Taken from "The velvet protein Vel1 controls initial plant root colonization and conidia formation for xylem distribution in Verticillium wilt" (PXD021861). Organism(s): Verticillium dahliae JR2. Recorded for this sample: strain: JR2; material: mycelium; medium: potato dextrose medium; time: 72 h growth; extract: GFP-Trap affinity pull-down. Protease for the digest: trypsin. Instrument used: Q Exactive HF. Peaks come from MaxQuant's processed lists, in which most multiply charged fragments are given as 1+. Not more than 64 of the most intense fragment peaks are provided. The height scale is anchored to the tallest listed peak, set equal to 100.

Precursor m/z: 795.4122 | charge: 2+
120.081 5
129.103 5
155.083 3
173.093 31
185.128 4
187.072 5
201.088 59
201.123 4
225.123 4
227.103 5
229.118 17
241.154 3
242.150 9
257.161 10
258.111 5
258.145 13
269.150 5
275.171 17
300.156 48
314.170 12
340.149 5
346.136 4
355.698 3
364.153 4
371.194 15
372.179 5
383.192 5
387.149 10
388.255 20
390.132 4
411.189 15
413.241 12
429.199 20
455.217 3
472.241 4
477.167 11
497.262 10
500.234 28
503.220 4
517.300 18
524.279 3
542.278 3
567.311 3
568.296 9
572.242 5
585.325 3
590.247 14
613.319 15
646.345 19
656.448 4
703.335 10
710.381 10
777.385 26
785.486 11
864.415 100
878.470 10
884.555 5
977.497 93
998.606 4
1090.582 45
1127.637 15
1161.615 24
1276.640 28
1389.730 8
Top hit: AELDALLSMEELQK
Confidence in the match: good
Mods: none | Chemical formula: C68H116N16O25S | Error: +5.0 ppm | Bonds covered: 11 of 13 | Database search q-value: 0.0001 | Source protein: Small COPII coat GTPase SAR1 (BJF96_g3342, A0A2J8C9B0) | Position in protein: 108-121 | Observed mass: 1588.810 Da
Labelled peaks:
m/z 275.171: y2
m/z 388.255: y3
m/z 517.300: y4
m/z 646.345: y5
m/z 777.385: y6
m/z 864.415: y7
m/z 977.497: y8
m/z 1090.582: y9
m/z 1161.615: y10
m/z 1276.640: y11
m/z 1389.730: y12
m/z 201.088: b2
m/z 314.170: b3
m/z 429.199: b4
m/z 500.234: b5
m/z 613.319: b6
m/z 129.103: y1-H2O
m/z 257.161: y2-H2O
m/z 258.145: y2-NH3
m/z 411.189: b4-H2O
m/z 173.093: a2
m/z 472.241: a5
m/z 585.325: a6
m/z 185.128: internal-AL
m/z 187.072: internal-DA
m/z 201.123: internal-LS
m/z 229.118: internal-LD
m/z 242.150: internal-LQ
m/z 300.156: internal-LDA
m/z 371.194: internal-ELQ
m/z 372.179: internal-EEL
m/z 390.132: internal-MEE
m/z 413.241: internal-LDAL
m/z 477.167: internal-SMEE
m/z 503.220: internal-MEEL